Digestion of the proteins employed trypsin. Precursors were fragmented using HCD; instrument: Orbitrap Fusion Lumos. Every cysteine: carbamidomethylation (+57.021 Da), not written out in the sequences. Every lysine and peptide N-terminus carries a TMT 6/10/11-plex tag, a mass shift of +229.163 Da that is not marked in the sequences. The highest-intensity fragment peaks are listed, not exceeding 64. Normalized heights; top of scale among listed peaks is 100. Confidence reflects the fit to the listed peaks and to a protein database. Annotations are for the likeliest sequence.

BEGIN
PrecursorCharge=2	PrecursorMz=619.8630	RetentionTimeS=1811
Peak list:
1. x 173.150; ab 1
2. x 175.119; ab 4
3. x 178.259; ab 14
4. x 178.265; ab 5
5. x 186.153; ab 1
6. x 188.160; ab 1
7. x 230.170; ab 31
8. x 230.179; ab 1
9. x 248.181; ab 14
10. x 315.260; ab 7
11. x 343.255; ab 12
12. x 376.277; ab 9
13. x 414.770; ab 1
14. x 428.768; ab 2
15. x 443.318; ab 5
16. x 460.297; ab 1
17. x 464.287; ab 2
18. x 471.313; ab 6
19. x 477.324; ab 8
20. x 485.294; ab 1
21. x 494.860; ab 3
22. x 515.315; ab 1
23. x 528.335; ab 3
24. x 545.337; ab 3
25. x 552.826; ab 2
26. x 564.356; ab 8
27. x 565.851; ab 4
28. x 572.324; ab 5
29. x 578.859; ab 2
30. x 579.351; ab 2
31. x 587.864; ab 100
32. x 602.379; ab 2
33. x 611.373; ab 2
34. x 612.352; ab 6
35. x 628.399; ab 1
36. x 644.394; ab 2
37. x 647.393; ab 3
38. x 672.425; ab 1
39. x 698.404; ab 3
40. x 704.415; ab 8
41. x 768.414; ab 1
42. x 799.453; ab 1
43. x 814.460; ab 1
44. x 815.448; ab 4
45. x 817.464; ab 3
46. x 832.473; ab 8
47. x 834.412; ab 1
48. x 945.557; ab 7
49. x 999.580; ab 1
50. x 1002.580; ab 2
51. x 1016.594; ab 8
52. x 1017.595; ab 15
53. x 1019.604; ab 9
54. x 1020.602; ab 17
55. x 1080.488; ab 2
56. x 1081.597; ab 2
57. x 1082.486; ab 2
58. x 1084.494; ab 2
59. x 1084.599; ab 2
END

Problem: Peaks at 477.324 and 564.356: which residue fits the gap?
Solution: Gap 87.032: serine (S), residue mass 87.032.

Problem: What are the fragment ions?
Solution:
  230.170 cleaved tag
  315.260 a1
  343.255 b1
  376.277 y1
  443.318 a2
  460.297 y2-NH3
  471.313 b2
  477.324 y2
  528.335 b3
  564.356 y3
  587.864 precursor-CH4SO++
  611.373 b4-CH4SO
  647.393 y4-CH4SO
  698.404 b5-CH4SO
  704.415 y5-CH4SO
  768.414 y5
  799.453 b6-CH4SO
  832.473 y6-CH4SO

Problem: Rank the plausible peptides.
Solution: LQGM(ox)STK
Chance of being right: 0.99